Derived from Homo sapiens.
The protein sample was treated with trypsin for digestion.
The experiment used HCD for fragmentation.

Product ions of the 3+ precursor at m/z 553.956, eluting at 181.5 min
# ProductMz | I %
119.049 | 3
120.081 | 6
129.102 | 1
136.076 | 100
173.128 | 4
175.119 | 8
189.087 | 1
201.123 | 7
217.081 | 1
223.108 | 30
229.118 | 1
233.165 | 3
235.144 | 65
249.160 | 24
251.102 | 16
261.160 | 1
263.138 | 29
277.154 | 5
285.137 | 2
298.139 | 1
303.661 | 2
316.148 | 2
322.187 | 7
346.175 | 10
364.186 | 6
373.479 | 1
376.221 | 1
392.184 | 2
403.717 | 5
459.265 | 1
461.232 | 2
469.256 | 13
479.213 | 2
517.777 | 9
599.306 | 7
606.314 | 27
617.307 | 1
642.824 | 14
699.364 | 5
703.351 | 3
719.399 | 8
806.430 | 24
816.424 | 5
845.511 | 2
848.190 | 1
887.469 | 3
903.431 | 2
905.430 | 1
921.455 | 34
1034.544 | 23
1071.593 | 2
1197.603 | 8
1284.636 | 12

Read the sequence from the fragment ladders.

The 3+ precursor at m/z 553.956 corresponds to a neutral mass of 1658.846 Da.

Series: y; read from: C-terminus; start: water plus a proton (19.018):
y1 175.119: +156.101 = R
y2 322.187: +147.068 = F
y3 469.256: +147.069 = F
y4 606.314: +137.058 = H
y5 719.399: +113.085 = L/I
y6 806.430: +87.031 = S
y7 921.455: +115.025 = D
y8 1034.544: +113.089 = L/I
y9 1197.603: +163.059 = Y
y10 1284.636: +87.033 = S
Remaining mass between the last y ion and MH+: 375.22 = an open gap

b ladder, starting at 1.007 for a proton, read from the N-terminus:
b2 263.138: +262.131 = possibly V + Y
b3 376.221: +113.083 = L/I

Together the steps give <262.131>LSYLDSLHFFR, with each open stretch written as its mass. L is written for L/I.

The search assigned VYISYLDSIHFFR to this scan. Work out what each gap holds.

262.131 Da is VY, whose residues add up to 262.132.
The whole peptide comes to 1658.846 Da, against 1658.846 measured.

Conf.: very high
Peak annotations: imm. Y (136.076) | a2 (235.144) | y7 (921.455) | internal SY-CO (223.108) | b2 (263.138) | y4 (606.314) | internal YI-CO (249.160) | y6 (806.430) | y8 (1034.544) | internal SY (251.102) | y10 2+ (642.824) | y3 (469.256) | y10 (1284.636) | internal YIS-H2O (346.175) | y8 2+ (517.777) | y1 (175.119) | y9 (1197.603) | y5 (719.399) | y2 (322.187) | y9 2+ (599.306) | internal IS (201.123) | imm. F (120.081) | internal YIS (364.186) | y11 2+ (699.364) | internal YI (277.154) | y6 2+ (403.717) | internal IS-CO (173.128) | internal SYLD (479.213) | y4 2+ (303.661) | y7 2+ (461.232) | internal LDS (316.148) | internal YLD (392.184) | internal HF (285.137) | internal LDS-H2O (298.139) | b3 (376.221) | internal LD (229.118)